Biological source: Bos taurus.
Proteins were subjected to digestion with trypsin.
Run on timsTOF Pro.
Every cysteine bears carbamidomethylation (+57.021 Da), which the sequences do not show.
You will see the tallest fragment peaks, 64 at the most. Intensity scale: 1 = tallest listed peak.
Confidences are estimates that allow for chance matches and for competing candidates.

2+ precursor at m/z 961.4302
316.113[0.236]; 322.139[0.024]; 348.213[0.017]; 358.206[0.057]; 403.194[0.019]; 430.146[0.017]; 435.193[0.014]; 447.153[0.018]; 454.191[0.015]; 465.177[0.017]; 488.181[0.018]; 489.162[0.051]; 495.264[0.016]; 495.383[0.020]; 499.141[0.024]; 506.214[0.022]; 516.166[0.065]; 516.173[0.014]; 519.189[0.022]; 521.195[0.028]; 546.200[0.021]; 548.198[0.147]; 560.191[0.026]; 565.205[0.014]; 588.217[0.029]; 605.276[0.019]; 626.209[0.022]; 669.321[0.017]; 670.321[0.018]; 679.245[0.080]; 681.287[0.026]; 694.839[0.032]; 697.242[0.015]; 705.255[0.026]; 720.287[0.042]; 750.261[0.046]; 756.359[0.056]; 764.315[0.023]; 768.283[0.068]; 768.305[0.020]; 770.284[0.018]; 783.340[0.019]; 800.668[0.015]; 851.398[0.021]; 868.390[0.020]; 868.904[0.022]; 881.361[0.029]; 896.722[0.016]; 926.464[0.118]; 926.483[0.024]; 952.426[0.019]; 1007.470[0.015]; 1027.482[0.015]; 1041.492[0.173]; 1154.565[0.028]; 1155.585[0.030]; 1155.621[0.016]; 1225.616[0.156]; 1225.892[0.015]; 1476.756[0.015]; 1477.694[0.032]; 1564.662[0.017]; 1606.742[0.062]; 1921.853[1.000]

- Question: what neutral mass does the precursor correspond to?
  It comes to 1920.846 Da, via (m/z − 1.00728) × 2.

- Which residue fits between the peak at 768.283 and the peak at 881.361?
  The match is leucine or isoleucine (L/I): gap 113.078, residue mass 113.084.

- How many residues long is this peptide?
  18 residues.

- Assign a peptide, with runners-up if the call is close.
  DAEMSYAIDGLSSSHPNK (99%)

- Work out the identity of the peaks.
  1921.853 prec+, 316.113 b3+, 1041.492 y10+, 1225.616 y12+, 926.464 y9+, 679.245 b6-H2O+, 768.283 b7+, 1606.742 y15+, 358.206 y3+, 756.359 y7+, 750.261 b7-H2O+, 694.839 y13++, 881.361 b8+, 1154.565 y11+, 322.139 int. SYA, 868.390 y16++, 952.426 prec-H2O++, 447.153 b4+, 669.321 y6+, 1564.662 b15+, 495.264 y4+, 697.242 b6+, 516.173 b5-H2O+

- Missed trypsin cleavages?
  No, none.

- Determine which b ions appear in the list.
  b3, b4, b6, b7, b8 and b15.